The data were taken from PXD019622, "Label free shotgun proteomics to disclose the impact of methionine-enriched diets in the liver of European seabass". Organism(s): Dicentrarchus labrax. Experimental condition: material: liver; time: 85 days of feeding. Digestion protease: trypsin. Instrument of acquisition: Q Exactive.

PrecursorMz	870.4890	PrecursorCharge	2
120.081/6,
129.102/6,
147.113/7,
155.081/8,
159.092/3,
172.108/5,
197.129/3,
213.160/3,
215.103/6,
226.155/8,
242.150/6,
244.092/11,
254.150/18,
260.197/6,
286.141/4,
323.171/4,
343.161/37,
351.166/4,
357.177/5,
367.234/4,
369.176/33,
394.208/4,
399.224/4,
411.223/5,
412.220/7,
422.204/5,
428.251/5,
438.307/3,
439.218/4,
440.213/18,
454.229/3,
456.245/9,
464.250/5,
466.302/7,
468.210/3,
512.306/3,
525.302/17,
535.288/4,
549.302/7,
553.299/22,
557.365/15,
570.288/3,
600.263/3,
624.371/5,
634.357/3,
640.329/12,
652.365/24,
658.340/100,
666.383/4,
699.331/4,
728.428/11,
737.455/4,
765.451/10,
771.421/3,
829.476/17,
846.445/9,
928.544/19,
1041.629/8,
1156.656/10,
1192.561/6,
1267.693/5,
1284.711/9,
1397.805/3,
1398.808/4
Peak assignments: 147.11 [y1 +K] | 260.20 [y2 +I] | 557.37 [y5 +PTV] | 728.43 [y7 +GN] | 829.48 [y8 +T] | 928.54 [y9 +V] | 1041.63 [y10 +I] | 1156.66 [y11 +D] | 1284.71 [y12 +Q] | 1397.81 [y13 +I] | 215.10 [b2 +VD] | 343.16 [b3 +Q] | 456.25 [b4 +I] | 699.33 [b6 +QD] | 129.10 [y1-H2O] | 1267.69 [y12-NH3] | 439.22 [b4-NH3] | 428.25 [a4] | 357.18 [int(DQI)] | 412.22 [int(NPTV)] | 1398.81 [y13 13C]
Rank 1: VDQIQDIVTGNPTVIK
Confidence: 0.90
Other possibilities: none close
Elemental formula: C76H130N20O26
Mass error: +9.7 ppm
Share of listed intensity explained: 32%
Bond coverage: 11 of 15
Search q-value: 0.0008
From protein: IQ motif containing GTPase activating protein 2 (iqgap2, A0A8C4IQQ0)
Order not fixed by the main ion series: V1-D2, G10-N11, P12-V14